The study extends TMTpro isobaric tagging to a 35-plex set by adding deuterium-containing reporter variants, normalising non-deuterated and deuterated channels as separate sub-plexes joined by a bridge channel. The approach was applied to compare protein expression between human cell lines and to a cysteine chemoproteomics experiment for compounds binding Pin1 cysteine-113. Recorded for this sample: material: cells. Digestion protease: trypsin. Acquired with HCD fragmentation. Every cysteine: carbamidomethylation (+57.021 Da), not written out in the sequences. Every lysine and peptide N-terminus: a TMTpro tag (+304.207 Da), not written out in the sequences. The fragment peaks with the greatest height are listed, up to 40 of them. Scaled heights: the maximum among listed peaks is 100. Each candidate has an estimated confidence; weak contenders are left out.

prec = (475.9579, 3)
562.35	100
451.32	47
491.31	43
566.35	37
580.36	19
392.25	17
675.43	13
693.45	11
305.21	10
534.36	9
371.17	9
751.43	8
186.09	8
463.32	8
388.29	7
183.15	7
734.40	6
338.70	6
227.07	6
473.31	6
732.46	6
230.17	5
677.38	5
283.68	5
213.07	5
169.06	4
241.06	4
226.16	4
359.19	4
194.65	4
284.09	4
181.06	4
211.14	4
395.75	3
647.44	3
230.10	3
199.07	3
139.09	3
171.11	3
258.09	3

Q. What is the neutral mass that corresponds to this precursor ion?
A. That works out to 1424.852 Da: (m/z − 1.00728) × 3.

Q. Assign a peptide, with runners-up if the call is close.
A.
  SVALGQDK	0.99

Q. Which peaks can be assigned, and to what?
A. y1 at 451.32 | y1(2+) at 226.16 | y2 at 566.35 | y2(2+) at 283.68 | y4 at 751.43 | b1 at 392.25 | b2 at 491.31 | b3 at 562.35 | b4 at 675.43 | b5 at 732.46 | y3-NH3 at 677.38 | y3-H2O(2+) at 338.70 | y4-NH3 at 734.40 | b2-H2O at 473.31 | a2 at 463.32 | a3 at 534.36 | a4 at 647.44 | int VA at 171.11 | int GQ at 186.09 | cleaved tag at 305.21